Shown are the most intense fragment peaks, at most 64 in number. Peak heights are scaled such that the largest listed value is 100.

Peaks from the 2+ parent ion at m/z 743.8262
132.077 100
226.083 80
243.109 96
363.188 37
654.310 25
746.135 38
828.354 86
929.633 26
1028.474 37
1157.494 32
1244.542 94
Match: NQSESLC[Propionamide]YQSEK (confidence 0.90)
Molecular formula: C60H95N17O25S; Monoisotopic mass: 1485.6406 Da; Cleavages seen: 5 of 11; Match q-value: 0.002; Order taken from the database: N1-Q2, S3-E4, S5-L6, Y8-Q9, S10-K12
Fragment ions:
- y3, 363.19
- y5, 654.31
- y6, 828.35
- y8, 1028.47
- y10, 1244.54
- b2, 243.11
- b2-NH3, 226.08

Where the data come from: Sample conditions: organism: marine phytoplankton community (marine metagenome); material: seawater particulate biomass on GFF filter; setting: coastal Antarctic surface ocean, shipboard incubation; treatment: iron. The protease here was trypsin. The mass spectrometer was Orbitrap Fusion.